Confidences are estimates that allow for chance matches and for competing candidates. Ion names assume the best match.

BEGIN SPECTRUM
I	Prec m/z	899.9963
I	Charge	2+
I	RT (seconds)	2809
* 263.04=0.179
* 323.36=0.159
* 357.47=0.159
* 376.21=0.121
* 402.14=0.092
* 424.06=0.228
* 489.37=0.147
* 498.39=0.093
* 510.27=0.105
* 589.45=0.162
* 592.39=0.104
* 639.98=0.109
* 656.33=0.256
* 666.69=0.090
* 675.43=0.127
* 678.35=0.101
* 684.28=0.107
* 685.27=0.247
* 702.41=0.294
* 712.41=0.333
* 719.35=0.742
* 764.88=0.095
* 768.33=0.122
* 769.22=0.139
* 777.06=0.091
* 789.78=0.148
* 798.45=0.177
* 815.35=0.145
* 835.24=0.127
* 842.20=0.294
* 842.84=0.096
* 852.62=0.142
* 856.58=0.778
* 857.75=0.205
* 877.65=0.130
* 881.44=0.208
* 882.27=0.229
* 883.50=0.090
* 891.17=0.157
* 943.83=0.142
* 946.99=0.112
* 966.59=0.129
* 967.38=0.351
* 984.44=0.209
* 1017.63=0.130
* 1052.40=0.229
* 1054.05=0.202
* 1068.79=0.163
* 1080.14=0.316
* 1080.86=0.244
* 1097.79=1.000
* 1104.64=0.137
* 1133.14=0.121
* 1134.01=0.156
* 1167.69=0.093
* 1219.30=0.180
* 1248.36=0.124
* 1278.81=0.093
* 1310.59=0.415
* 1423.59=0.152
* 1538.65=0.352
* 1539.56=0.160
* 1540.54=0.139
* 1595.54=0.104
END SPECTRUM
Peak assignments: 263.04 -> b2 | 376.21 -> b3 | 489.37 -> b4 | 639.98 -> b11^2+ | 684.28 -> b6-18 | 685.27 -> b6-17 | 702.41 -> b6 | 712.41 -> y13^2+ | 719.35 -> y7 | 769.22 -> y14^2+ | 798.45 -> b7-17 | 815.35 -> b7 | 856.58 -> y8 | 857.75 -> y8 isotope | 891.17 -> precursor-18^2+ | 967.38 -> y9-17 | 984.44 -> y9 | 1097.79 -> y10 | 1278.81 -> b11 | 1310.59 -> y12 | 1423.59 -> y13 | 1538.65 -> b13 | 1539.56 -> b13 isotope
What it could be:
1. DFLINVLQHPTFIGGK, probability 99%
Molecular formula: C85H131N21O22; Mass error: +0.2 ppm; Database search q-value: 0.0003; Neutral mass: 1797.978 Da

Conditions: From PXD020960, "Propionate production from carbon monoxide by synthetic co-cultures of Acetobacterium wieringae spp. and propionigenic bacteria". Organisms in this study: Acetobacterium wieringae and Anaerotignum neopropionicum DSM 3847. Experimental condition: strain: Acetobacterium wieringae strain JM + Anaerotignum neopropionicum DSM 3847; material: cell pellet; treatment: carbon monoxide with 20 mM acetate; medium: basal medium with 1 mM formate, 0.1 g/L yeast extract, 20 mM acetate, CO/N2/CO2 (50:30:20) headspace; time: day 4; extract: SDS lysate, in-gel trypsin digest; fraction: gel slice 1. Digest: trypsin. Fragmentation was carried out by CID, with LTQ Orbitrap as the instrument. Fragment m/z values are accurate only to about 0.5.